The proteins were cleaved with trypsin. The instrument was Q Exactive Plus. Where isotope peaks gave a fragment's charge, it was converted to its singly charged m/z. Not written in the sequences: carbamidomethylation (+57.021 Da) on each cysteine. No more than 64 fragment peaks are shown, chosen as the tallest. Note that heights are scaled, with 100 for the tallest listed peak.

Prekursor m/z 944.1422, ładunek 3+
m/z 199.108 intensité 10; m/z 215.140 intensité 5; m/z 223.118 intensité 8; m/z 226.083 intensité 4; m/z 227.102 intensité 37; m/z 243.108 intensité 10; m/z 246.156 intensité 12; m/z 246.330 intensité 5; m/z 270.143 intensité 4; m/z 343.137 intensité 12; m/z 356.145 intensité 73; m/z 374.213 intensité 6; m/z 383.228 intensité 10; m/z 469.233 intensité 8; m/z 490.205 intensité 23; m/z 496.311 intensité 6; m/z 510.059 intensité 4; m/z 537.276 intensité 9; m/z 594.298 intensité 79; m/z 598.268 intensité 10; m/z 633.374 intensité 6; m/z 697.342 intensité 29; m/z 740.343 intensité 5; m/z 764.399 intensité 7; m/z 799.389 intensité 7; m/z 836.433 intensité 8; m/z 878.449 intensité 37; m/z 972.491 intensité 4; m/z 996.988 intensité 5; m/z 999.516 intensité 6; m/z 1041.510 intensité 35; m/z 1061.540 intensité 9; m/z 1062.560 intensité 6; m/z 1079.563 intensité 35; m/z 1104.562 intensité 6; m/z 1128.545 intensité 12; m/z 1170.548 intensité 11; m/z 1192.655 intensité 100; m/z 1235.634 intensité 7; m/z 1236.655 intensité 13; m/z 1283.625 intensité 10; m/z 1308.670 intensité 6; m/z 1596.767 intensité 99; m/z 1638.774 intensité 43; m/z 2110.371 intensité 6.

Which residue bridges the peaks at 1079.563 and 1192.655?
Spacing 113.092 -> leucine or isoleucine (L/I), residue mass 113.084.

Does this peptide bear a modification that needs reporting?
Yes. Modification(s): acetylation on K19.

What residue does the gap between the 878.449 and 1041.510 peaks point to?
The interval measures 163.061 and matches tyrosine (Y), residue mass 163.063.

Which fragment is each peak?
y2 +AR 246.16; y3 +Q 374.21; y4 +Y 537.28; y5 +G 594.30; y6 +K(+42.01) 764.40; y7 +N 878.45; y8 +Y 1041.51; y9 +E 1170.55; y10 +L 1283.63; y13 +PEE 1638.77; b2 +NQ 243.11; b6 697.34; b10 1079.56; b11 +I 1192.66; b2-NH3 226.08; b10-H2O 1061.54; PE-CO internal 199.11; TL internal 215.14; PE internal 227.10; PAT internal 270.14; PEE internal 356.15; PATL internal 383.23; PATLI internal 496.31; PEELE internal 598.27

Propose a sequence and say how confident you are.
1. NQGFIHPATLIPEELEYNK(+42.01)GYQAR, 90%

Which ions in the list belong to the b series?
b2, b6, b10 and b11.

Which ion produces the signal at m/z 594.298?
The peak at m/z 594.298 belongs to y5, i.e. the last 5 residues (GYQAR), charge 1+.

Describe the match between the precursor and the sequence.
The calculated m/z is 944.1435, so the error is -1.3 ppm.